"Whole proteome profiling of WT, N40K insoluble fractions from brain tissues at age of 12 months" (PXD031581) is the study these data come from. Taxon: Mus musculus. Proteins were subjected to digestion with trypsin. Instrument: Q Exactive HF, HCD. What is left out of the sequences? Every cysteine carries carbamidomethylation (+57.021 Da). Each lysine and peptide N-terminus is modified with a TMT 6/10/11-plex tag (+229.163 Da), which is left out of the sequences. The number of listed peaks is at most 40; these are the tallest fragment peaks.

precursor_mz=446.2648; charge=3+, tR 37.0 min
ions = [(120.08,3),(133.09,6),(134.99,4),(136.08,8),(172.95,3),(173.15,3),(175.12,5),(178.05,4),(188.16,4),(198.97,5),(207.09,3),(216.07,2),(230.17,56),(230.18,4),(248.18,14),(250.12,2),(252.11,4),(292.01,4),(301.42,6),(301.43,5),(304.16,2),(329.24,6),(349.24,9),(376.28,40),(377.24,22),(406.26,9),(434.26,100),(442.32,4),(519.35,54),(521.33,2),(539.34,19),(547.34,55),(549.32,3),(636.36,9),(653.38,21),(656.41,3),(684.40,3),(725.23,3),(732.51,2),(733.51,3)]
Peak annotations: y1 at 376.28; y2 at 539.34; y3 at 653.38; b1 at 377.24; b2 at 434.26; b3 at 547.34; b4 at 684.40; y2-H2O at 521.33; y3-NH3 at 636.36; a1 at 349.24; a2 at 406.26; a3 at 519.35; int HN at 252.11; imm(F) at 120.08; imm(Y) at 136.08; tag ion at 230.17
Likeliest peptide: FGIHNYK
Est. probability: 0.99
Next best: none found
Mods: only the fixed ones
Molecular formula: C58[13C]8H99N13[15N]2O14
Calculated mass: 1335.7705 Da
Precursor mass error: +1.5 ppm
Bond coverage: 6 of 6
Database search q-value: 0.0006
Source protein: Protein kinase C epsilon type (Prkce, P16054)
Precursor neutral mass: 1335.773 Da
Stretches of unproven order: none